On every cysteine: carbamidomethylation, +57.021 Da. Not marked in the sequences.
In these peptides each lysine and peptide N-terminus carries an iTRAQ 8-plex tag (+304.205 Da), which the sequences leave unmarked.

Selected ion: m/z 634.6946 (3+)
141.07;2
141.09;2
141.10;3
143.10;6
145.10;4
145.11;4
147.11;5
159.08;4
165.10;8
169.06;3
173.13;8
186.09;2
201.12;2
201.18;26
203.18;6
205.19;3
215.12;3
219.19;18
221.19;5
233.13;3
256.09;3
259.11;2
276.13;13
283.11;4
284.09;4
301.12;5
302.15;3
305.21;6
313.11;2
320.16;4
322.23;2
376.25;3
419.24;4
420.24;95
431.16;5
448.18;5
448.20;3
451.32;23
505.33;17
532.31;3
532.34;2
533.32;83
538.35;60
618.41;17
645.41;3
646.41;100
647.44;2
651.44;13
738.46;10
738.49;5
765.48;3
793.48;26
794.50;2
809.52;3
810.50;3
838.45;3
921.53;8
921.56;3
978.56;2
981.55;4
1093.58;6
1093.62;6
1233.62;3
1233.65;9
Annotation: 451.32 y1 +K, 538.35 y2 +S, 651.44 y3 +I, 738.46 y4 +S, 981.55 y7 +GDA, 420.24 b1 +D, 533.32 b2 +L, 646.41 b3 +I, 793.48 b4 +F, 921.53 b5 +Q, 978.56 b6 +G, 1093.58 b7 +D, 1233.65 b9-H2O, 505.33 a2, 618.41 a3, 765.48 a4, 141.07 int. AS-H2O, 159.08 int. AS, 173.13 int. SI-CO, 186.09 int. QG, 201.12 int. SI, 276.13 int. FQ, 301.12 int. QGD, 448.18 int. FQGD, 305.21 cleaved tag
Sequences that fit:
- DLIFQGDASISK [99%]
Elemental formula: C71[13C]14H140N20[15N]2O26 | Precursor mass error: -5.2 ppm | Intensity explained: 75% | Cleavages seen: 11 of 11 | Order not shown by the fragments: none

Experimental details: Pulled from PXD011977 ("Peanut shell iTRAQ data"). This one is from Arachis hypogaea. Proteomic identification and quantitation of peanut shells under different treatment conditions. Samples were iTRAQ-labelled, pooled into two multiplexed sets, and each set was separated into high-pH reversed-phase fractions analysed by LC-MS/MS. enzyme=trypsin. For these measurements the instrument was TripleTOF 5600.